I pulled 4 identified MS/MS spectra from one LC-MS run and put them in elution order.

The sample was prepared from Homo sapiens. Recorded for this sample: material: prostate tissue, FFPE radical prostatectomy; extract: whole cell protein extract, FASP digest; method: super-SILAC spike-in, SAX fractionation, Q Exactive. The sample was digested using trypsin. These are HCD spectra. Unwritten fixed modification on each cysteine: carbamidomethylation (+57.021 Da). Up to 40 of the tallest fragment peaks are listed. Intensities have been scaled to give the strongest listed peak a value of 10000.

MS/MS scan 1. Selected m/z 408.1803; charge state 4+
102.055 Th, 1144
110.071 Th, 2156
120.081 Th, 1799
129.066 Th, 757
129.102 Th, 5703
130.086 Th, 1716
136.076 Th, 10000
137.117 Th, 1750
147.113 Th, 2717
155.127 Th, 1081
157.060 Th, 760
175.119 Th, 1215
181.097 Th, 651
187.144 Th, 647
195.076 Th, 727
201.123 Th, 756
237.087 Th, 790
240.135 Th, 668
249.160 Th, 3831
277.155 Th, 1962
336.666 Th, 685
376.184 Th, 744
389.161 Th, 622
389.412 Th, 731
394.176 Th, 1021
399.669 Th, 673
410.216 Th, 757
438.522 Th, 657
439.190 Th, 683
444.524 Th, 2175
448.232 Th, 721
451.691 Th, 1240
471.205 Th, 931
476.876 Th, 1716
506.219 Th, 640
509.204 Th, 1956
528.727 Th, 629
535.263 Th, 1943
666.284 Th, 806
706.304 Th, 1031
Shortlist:
- NSPGEKN[+0.9840]DDHSSWR (98%)
Modified residues: deamidation on N7
Precursor error: +6.5 ppm
Intensity explained: 29%
Bonds covered: 9 of 13
Assignments:
y1 175.12
y3 448.23
y4 535.26
y5++ 336.67
y6++ 394.18
y7++ 451.69
y8++ 509.20
y11++ 666.28
y11+++ 444.52
y12+++ 476.88
y12-NH3++ 706.30
imm(E) 102.06
imm(H) 110.07

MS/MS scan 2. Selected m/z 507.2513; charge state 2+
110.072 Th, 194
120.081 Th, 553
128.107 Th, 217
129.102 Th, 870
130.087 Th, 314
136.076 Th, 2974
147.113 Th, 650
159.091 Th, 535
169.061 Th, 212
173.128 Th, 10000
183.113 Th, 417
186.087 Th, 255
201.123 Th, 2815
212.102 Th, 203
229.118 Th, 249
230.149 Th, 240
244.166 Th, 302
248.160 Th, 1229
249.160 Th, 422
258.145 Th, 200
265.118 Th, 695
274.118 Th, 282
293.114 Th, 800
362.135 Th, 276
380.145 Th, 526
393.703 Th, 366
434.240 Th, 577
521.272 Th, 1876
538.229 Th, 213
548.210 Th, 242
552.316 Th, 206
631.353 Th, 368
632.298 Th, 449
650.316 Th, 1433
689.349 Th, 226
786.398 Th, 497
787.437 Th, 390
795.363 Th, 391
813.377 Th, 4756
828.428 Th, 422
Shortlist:
- SLYESWTK (99%)
Modified residues: none
Precursor error: +1.5 ppm
Intensity explained: 85%
Bonds covered: 6 of 7
Assignments:
y1 147.11
y2 248.16
y3 434.24
y4 521.27
y5 650.32
y6 813.38
b2 201.12
y1-H2O 129.10
y1-NH3 130.09
y2-H2O 230.15
y5-H2O 632.30
y6-H2O 795.36
b2-H2O 183.11
a2 173.13
internal-YE-CO 265.12
internal-SW 274.12
internal-YE 293.11
internal-YES-H2O 362.14
internal-YES 380.15
imm(Y) 136.08
imm(W) 159.09

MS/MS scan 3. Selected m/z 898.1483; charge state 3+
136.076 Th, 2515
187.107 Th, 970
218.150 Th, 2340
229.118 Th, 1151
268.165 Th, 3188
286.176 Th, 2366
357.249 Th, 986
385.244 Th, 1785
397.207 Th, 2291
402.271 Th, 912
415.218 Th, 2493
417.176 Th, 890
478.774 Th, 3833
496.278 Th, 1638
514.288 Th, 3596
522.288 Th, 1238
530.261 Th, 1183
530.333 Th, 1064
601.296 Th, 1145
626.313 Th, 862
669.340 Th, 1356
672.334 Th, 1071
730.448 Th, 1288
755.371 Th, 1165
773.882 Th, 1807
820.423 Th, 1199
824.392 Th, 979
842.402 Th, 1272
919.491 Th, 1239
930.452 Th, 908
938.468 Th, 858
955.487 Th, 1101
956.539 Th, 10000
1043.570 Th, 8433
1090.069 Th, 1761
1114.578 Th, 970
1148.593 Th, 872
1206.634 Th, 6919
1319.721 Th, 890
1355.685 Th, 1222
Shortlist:
- VSVVEPGN[+0.9840]FIAATSLYSPESIQAIAK (90%)
Modified residues: deamidation on N8
Precursor error: +8.3 ppm
Intensity explained: 81%
Bonds covered: 14 of 25
Assignments:
y2 218.15
y4 402.27
y5 530.33
y7 730.45
y9 956.54
y9++ 478.77
y10 1043.57
y10++ 522.29
y11 1206.63
y12 1319.72
y21++ 1090.07
b2 187.11
b3 286.18
b4 385.24
b5 514.29
b9 930.45
b11 1114.58
b3-H2O 268.17
b5-H2O 496.28
b14-H2O 1355.69
a4 357.25
internal-VE 229.12
internal-SVVE 415.22
internal-PGN[+0.9840]F 417.18
internal-PGN[+0.9840]FI 530.26
internal-PGN[+0.9840]FIA 601.30
internal-PESIQA 626.31
imm(Y) 136.08

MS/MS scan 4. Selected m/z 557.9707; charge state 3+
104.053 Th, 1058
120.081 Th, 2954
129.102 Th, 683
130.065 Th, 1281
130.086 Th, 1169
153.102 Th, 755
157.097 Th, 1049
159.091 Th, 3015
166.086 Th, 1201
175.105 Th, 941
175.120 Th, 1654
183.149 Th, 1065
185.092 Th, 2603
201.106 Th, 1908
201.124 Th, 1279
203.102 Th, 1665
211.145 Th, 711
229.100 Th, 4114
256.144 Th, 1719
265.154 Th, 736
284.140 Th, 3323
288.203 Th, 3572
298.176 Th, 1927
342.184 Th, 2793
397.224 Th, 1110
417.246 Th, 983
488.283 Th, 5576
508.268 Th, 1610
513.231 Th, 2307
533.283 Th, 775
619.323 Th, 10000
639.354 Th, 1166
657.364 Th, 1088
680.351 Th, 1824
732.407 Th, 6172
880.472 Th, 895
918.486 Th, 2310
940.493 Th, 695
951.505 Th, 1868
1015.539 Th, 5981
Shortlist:
- TTLPMLPWLMAEIR (99%)
Modified residues: none
Precursor error: +0.9 ppm
Intensity explained: 79%
Bonds covered: 9 of 13
Assignments:
y1 175.12
y2 288.20
y3 417.25
y4 488.28
y5 619.32
y6 732.41
y7 918.49
y8 1015.54
y8++ 508.27
b2 203.10
b6 657.36
b8 940.49
b2-H2O 185.09
b3-H2O 298.18
b6-H2O 639.35
a2 175.11
internal-LP-CO 183.15
internal-PM-CO 201.11
internal-LP 211.15
internal-PM 229.10
internal-PW-CO 256.14
internal-PW 284.14
internal-LPM 342.18
internal-LPW 397.22
imm(M) 104.05
imm(W) 159.09